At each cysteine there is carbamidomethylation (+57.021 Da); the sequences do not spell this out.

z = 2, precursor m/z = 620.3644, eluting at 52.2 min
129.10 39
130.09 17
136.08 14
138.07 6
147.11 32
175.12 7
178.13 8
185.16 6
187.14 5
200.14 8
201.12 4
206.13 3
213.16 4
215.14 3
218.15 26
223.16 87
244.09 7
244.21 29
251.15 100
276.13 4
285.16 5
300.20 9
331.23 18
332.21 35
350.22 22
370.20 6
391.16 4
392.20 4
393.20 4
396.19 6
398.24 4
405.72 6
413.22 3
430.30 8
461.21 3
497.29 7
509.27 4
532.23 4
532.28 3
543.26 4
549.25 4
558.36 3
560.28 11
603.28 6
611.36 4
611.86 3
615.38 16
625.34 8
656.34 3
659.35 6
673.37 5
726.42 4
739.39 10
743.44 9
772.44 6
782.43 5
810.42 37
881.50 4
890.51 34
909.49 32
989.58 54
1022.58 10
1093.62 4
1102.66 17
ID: HLVFQGGAVLAK (99%)
Modified residues: none | Calculated mass: 1238.7135 Da | Precursor mass error: +0.6 ppm | Backbone bonds with an ion: 11 of 11 | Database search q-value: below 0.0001 | From protein: Actin-related protein 2 (EHI_111050, C4M5I6) | Taxon: Entamoeba histolytica | Measured neutral mass: 1238.714 Da
Fragment assignments: 129.10 y1-H2O, 130.09 y1-NH3, 147.11 y1, 185.16 internal LV-CO, 200.14 y2-H2O, 201.12 y2-NH3, 213.16 internal LV, 218.15 y2, 223.16 a2, 251.15 b2, 276.13 internal FQ, 285.16 internal GGAV, 331.23 y3, 332.21 b3-H2O, 350.22 b3, 370.20 b7 2+, 405.72 b8 2+, 430.30 y4, 497.29 b4, 558.36 y6, 611.36 parent-H2O 2+, 611.86 parent-NH3 2+, 615.38 y7, 625.34 b5, 726.42 y8-NH3, 739.39 b7, 743.44 y8, 782.43 a8, 810.42 b8, 881.50 a9, 890.51 y9, 909.49 b9, 989.58 y10, 1022.58 b10, 1093.62 b11, 1102.66 y11

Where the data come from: The sample is from Entamoeba histolytica HM-1:IMSS. Sample details: strain: HM-1:IMSS; material: trophozoites; genotype: HA-EhRacM overexpression; treatment: DSP crosslinking; medium: BIS medium; extract: anti-HA co-immunoprecipitation eluate. The digest was prepared with trypsin. Instrument used: Orbitrap Fusion Lumos.